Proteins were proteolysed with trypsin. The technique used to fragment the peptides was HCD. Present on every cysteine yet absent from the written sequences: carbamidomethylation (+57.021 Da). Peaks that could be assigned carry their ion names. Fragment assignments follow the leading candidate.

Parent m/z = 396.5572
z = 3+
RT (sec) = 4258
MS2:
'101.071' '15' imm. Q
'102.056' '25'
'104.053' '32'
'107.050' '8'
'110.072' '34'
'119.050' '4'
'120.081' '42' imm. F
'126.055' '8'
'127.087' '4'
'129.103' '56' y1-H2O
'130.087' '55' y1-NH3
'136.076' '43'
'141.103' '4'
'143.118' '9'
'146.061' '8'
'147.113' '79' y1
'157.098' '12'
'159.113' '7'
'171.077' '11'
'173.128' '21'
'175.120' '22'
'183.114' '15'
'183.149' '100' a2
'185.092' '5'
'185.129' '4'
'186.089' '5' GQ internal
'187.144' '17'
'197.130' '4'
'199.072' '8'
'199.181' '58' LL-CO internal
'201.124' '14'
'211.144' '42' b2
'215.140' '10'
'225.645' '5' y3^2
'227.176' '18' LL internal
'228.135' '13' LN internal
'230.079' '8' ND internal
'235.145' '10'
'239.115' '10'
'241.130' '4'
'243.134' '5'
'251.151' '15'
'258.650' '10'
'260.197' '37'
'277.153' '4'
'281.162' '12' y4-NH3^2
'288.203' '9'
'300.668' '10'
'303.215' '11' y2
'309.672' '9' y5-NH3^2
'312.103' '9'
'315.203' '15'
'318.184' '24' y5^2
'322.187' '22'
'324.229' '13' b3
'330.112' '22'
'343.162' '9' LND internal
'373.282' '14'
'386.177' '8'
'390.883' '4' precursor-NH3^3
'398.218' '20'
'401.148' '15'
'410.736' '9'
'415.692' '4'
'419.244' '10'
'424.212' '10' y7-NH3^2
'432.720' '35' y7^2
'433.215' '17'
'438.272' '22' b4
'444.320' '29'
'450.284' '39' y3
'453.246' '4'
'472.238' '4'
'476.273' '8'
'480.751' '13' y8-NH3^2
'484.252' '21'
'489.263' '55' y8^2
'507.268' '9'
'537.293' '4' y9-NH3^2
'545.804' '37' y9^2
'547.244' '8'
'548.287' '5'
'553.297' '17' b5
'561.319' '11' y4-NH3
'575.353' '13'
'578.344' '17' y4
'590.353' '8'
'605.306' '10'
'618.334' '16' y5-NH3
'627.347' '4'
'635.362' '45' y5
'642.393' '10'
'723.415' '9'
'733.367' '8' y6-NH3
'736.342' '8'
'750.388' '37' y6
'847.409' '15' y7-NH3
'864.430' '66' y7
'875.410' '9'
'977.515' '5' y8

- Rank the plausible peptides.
  1. PLLNDGQFRK [0.99]

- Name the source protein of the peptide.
  Carnitine O-palmitoyltransferase 2, mitochondrial (CPT2, P23786), residues 70 to 79.